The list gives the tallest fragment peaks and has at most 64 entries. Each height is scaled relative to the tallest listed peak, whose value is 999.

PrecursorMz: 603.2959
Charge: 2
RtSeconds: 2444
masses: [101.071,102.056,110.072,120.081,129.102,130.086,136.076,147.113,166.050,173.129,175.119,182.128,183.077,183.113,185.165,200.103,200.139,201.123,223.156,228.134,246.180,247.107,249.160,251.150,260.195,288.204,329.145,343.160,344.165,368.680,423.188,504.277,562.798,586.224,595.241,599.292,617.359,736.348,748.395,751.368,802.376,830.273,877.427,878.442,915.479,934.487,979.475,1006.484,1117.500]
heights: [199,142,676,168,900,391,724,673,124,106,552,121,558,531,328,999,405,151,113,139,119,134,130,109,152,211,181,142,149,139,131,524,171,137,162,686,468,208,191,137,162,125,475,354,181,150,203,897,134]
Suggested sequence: AQEEMISELR, secure, 99%
Modified residues: none
Elemental formula: C49H84N14O19S
Monoisotopic mass: 1204.5758 Da
Error: +1.2 ppm
Protein match: Citron Rho-interacting kinase (CIT, O14578)
Protein positions: 804-813
Precursor neutral mass: 1204.577 Da
Residues whose order the peaks leave open: A1-Q2, S7-E8
What each peak is: y1 = 175.119, y2 = 288.204, y4 = 504.277, y5 = 617.359, y6 = 748.395, y8 = 1006.484, b2 = 200.103, b3 = 329.145, y9-NH3 = 1117.500, b2-NH3 = 183.077, Q immonium = 101.071, E immonium = 102.056

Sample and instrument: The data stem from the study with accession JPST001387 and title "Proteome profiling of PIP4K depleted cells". Species of origin: Homo sapiens. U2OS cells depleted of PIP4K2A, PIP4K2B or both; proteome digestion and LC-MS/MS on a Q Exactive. Sample conditions: strain: U2OS; material: cells. The protease here was trypsin. Mass spectrometer: Q Exactive.